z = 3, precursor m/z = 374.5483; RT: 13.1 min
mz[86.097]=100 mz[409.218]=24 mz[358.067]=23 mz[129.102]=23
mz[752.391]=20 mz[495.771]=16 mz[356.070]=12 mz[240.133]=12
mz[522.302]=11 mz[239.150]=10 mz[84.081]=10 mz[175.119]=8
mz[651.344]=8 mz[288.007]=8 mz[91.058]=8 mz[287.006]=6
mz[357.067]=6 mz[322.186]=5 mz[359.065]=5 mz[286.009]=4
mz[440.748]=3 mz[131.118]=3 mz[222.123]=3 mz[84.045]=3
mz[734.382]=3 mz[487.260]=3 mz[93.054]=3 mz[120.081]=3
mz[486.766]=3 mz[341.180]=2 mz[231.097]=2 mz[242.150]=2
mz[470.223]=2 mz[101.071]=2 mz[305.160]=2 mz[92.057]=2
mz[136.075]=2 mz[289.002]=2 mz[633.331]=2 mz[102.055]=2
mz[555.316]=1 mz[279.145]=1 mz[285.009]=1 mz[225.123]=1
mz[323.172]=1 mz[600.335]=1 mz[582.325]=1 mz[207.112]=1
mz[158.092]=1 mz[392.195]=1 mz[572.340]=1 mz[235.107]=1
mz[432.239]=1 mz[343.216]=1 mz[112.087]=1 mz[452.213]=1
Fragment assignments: y1 at 175.12, y2 at 322.19, y3 at 409.22, y4 at 522.30, y5 at 651.34, y6 at 752.39, y7++ at 440.75, b2 at 242.15, b5 at 600.34, y1-NH3 at 158.09, y2-NH3 at 305.16, y3-NH3 at 392.20, y5-H2O at 633.33, y6-H2O at 734.38, y7-NH3++ at 432.24, y8-H2O++ at 495.77, b2-NH3 at 225.12, b5-H2O at 582.33, a5 at 572.34, int(SF-CO) at 207.11, int(TE) at 231.10, int(SF) at 235.11, imm(E-H2O) at 84.05, imm(K-NH3) at 84.08, imm(L/I) at 86.10, imm(Q) at 101.07, imm(E) at 102.06, imm(R-NH3) at 112.09, imm(F) at 120.08
Sequence: IQKTEISFR
Probability: 0.99
Formula: C50H84N14O15 | Calculated monoisotopic mass: 1120.6241 Da | Precursor error: -0.9 ppm | Matched intensity: 62% | Bonds covered: 7 of 8 | Species: Homo sapiens

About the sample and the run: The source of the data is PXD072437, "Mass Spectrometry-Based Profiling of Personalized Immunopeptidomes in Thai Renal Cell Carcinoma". The sample under study is from Homo sapiens. Sample conditions: material: kidney tumour tissue; clinical group: renal cell carcinoma; extract: HLA class I immunopeptides (W6/32 immunoprecipitation); fraction: 1. Sample preparation did not include digestion with a protease. Tandem mass spectra were obtained on Q Exactive HF.